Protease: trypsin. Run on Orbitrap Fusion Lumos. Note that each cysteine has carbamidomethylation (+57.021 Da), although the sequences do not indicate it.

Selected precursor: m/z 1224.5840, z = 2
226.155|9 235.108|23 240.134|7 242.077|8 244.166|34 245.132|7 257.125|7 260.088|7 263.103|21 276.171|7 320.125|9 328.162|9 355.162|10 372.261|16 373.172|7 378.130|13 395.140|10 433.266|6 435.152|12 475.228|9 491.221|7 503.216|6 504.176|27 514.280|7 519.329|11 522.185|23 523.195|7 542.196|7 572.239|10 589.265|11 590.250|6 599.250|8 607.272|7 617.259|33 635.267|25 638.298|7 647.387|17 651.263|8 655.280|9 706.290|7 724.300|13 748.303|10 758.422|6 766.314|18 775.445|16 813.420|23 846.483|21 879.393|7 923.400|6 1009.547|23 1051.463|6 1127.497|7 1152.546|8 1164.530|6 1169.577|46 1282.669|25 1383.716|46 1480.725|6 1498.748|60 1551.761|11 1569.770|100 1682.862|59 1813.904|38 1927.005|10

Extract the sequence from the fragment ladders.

The precursor is at m/z 1224.5840, its charge is 2+, and its neutral mass is 2447.153 Da.

Here is the y series, read from the C-terminus and starting from water plus a proton (19.018):
y2 244.166: +225.148 = a gap (could be K + P, in either order)
y3 372.261: +128.095 = K
y4 519.329: +147.068 = F
y5 647.387: +128.058 = Q
y6 775.445: +128.058 = Q
y7 846.483: +71.038 = A
y8 1009.547: +163.064 = Y
y9 1169.577: +160.030 = C(+57.02)
y10 1282.669: +113.092 = L/I
y11 1383.716: +101.047 = T
y12 1498.748: +115.032 = D
y13 1569.770: +71.022 = A
y14 1682.862: +113.092 = L/I
y15 1813.904: +131.042 = M
Going from the last y ion to the whole peptide (MH+): 634.26 = an unread stretch

b series | from N-terminus | start H+ (1.007):
b2 263.103: +262.096 = a gap (could be D + F, or M + M, in either order)
b3 378.130: +115.027 = perhaps D
b4 435.152: +57.022 = G
b5 522.185: +87.033 = S
b6 635.267: +113.082 = L/I
b7 766.314: +131.047 = M
b8 879.393: +113.079 = L/I

The steps fix (262.096 Da)(115.027 Da)GSLMLADTLCYAQQFK(225.148 Da), where a mass stands for residues that they leave open. Any L could be I.

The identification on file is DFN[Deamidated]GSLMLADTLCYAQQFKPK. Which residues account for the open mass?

The gap of 262.096 is DF, calculated 262.095.
The gap of 115.027 is N[Deamidated], calculated 115.027.
The gap of 225.148 is PK, calculated 225.148.
Total: 2447.150 Da calculated, 2447.153 Da from the precursor.

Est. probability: 99%
Ion assignments: 226.16 is y2-H2O; 235.11 is a2; 242.08 is N[Deamidated]GS-H2O internal; 244.17 is y2; 245.13 is LM internal; 257.13 is QQ internal; 260.09 is N[Deamidated]GS internal; 263.10 is b2; 276.17 is FK internal; 320.13 is FN[Deamidated]G internal; 328.16 is AQQ internal; 372.26 is y3; 373.17 is N[Deamidated]GSL internal; 378.13 is b3; 395.14 is CYA internal; 435.15 is b4; 475.23 is AQQF internal; 504.18 is b5-H2O; 519.33 is y4; 522.19 is b5; 523.20 is CYAQ internal; 607.27 is a6; 617.26 is b6-H2O; 635.27 is b6; 647.39 is y5; 748.30 is b7-H2O; 758.42 is y6-NH3; 766.31 is b7; 775.45 is y6; 846.48 is y7; 879.39 is b8; 1009.55 is y8; 1152.55 is y9-NH3; 1169.58 is y9; 1282.67 is y10; 1383.72 is y11; 1480.73 is y12-H2O; 1498.75 is y12; 1551.76 is y13-H2O; 1569.77 is y13; 1682.86 is y14; 1813.90 is y15